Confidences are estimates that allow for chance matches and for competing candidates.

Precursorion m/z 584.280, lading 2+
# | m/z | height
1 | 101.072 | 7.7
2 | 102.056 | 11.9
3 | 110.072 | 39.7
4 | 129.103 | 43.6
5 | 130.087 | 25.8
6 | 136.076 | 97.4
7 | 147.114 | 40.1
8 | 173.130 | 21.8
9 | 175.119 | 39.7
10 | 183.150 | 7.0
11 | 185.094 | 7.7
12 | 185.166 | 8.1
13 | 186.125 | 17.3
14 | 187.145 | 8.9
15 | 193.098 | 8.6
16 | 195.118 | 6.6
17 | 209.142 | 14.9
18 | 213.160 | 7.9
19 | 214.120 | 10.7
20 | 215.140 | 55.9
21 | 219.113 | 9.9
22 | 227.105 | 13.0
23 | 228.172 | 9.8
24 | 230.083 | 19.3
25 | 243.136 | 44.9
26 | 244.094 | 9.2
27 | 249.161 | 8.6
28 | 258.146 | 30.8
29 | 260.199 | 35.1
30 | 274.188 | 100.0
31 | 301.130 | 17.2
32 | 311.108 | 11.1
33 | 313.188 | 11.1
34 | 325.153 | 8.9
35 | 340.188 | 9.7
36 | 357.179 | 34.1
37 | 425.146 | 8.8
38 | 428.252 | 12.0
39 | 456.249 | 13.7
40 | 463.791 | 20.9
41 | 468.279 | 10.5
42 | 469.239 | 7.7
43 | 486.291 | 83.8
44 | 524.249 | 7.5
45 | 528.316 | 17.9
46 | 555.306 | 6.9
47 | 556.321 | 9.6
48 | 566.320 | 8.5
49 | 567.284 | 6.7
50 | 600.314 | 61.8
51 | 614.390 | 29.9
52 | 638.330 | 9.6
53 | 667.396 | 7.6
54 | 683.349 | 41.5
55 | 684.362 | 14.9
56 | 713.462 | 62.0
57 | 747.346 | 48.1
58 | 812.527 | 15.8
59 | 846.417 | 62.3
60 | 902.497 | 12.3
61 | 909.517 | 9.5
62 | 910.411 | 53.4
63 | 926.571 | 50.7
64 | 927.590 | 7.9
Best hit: SGIYM[Oxidation]NPDVR
Estimated confidence: 0.99
Modified residues: oxidation on M5
Chemical formula: C49H78N14O17S
Monoisotopic mass: 1166.5390 Da
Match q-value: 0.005
Source protein: Mitochondrial intermediate peptidase (OCT1, P35999)
Location: 208-217
Protein's organism: Saccharomyces cerevisiae
Annotated peaks:
- 136.076: imm Y
- 175.119: y1
- 258.146: b3
- 274.188: y2
- 469.239: y4-NH3
- 600.314: y5
- 683.349: y6-CH4SO
- 747.346: y6
- 846.417: y7-CH4SO
- 910.411: y7
Probable second peptide in the scan: LENVVKPEIK [z=2] - y1 147.114, b2 243.136, y2 260.199, b3 357.179, b4 456.249, y4 486.291, y5 614.390, y6 713.462, y7 812.527, y8 926.571

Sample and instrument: The sample derives from Saccharomyces cerevisiae. Experimental condition: material: mitochondria; genotype: wild type; method: Orbitrap Exploris 480, DDA positive mode. Digestion protease: trypsin. Fragmented by HCD.